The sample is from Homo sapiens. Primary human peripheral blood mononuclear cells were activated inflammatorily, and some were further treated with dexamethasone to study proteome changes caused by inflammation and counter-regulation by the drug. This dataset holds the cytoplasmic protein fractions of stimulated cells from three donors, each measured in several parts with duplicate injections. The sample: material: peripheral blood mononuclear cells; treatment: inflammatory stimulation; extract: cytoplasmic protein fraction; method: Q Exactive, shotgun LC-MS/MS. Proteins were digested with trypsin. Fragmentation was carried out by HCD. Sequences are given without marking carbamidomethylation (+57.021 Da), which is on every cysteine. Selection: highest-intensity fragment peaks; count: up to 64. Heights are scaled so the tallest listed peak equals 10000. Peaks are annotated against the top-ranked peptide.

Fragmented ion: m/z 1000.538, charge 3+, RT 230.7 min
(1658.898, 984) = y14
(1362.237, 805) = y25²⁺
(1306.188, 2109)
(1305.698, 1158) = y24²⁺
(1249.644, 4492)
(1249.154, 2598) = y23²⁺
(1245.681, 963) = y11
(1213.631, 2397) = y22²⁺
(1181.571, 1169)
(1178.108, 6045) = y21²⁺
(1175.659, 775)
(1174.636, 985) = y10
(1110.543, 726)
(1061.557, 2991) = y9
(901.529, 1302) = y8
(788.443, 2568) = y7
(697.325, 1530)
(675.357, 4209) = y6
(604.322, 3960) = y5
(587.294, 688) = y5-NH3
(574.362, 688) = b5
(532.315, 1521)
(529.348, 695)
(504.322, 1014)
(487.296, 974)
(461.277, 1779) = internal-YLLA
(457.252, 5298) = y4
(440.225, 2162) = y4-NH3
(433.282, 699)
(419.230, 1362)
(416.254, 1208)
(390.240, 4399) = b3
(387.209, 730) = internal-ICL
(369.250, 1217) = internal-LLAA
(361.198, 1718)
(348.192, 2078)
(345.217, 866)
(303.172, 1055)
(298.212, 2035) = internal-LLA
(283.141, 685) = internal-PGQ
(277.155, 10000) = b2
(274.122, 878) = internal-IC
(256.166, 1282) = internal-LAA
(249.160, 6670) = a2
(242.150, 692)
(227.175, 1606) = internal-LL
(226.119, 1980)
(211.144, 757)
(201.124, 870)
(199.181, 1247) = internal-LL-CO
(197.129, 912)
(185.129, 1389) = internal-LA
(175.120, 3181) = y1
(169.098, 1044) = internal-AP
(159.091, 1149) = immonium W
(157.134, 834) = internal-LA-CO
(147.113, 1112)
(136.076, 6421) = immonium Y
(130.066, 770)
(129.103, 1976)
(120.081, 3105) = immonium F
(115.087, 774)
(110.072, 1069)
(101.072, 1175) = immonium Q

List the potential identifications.
LYLLAAPAAERGDWVQAICLLAFPGQR
Reliability: 0.99
Other candidates: -

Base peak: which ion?
m/z: 277.155 | Ion: b2 | Description: the first 2 residues (LY), charge 1+

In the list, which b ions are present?
b2, b3 and b5.

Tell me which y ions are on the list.
y1, y4, y5, y6, y7, y8, y9, y10, y11, y14, y21, y22, y23, y24 and y25.